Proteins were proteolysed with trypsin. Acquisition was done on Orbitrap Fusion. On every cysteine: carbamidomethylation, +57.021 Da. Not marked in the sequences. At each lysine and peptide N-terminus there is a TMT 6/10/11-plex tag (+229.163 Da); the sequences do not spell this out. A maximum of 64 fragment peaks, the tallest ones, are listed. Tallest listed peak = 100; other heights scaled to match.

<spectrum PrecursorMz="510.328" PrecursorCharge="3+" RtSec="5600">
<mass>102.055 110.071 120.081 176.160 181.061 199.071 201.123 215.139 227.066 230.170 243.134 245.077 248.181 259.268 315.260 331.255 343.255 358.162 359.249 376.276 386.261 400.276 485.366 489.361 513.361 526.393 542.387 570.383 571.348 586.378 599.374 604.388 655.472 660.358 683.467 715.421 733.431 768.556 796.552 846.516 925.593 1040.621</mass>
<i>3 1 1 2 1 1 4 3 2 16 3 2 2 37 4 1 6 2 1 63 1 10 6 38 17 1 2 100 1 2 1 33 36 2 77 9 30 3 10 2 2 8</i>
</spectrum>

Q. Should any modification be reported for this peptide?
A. No reportable modification.

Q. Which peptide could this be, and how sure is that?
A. LGLGLIEDIK (confidence 99%)

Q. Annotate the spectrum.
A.
  102.055 imm. E
  215.139 internal IE-CO
  227.066 internal ED-H2O
  230.170 intact tag
  243.134 internal IE
  245.077 internal ED
  315.260 a1
  343.255 b1
  358.162 internal IED
  359.249 y1-NH3
  376.276 y1
  400.276 b2
  485.366 a3
  489.361 y2
  513.361 b3
  542.387 a4
  570.383 b4
  586.378 y3-H2O
  604.388 y3
  655.472 a5
  683.467 b5
  715.421 y4-H2O
  733.431 y4
  768.556 a6
  796.552 b6
  846.516 y5
  925.593 b7
  1040.621 b8